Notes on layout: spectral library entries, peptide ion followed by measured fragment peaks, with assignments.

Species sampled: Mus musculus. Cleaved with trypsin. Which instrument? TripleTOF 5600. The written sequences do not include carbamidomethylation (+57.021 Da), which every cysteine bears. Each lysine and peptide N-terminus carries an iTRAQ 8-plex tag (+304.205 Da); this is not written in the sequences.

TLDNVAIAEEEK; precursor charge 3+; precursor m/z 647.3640
- 1105.641:9
- 1102.640:14 (b8+)
- 1031.588:11 (b7+)
- 1022.554:8 (y6+)
- 946.511:7
- 945.536:30
- 944.532:7
- 919.547:8
- 918.524:42 (b6+)
- 918.496:17
- 909.494:11 (y5+)
- 909.462:9
- 874.519:11
- 874.487:8
- 847.508:7
- 847.478:32 (b5+)
- 838.457:7
- 838.438:8 (y4+)
- 820.437:7 (y4-H2O+)
- 819.505:12
- 748.416:100 (b4+)
- 747.409:9
- 709.401:12 (y3+)
- 675.415:8
- 674.414:8
- 634.370:27 (b3+)
- 580.364:16 (y2+)
- 580.345:10
- 564.395:8
- 562.346:8 (y2-H2O+)
- 546.357:7
- 519.346:11 (b2+)
- 451.318:30 (y1+)
- 434.258:10
- 424.247:11
- 411.240:14
- 406.258:13 (b1+)
- 388.251:10
- 376.249:11
- 362.234:7
- 344.163:6
- 323.220:6
- 305.211:11 (whole tag)
- 298.163:9
- 233.134:6
- 231.097:8
- 219.193:21
- 203.184:13
- 201.183:31
- 201.092:8
- 185.130:6 (int(AI))
- 175.121:6
- 173.089:7
- 166.102:8
- 162.093:6
- 160.089:33
- 158.083:8
- 157.131:8
- 147.109:10
- 145.107:8
- 143.111:10
- 143.097:7
- 141.094:9
- 136.075:7
Certainty: firm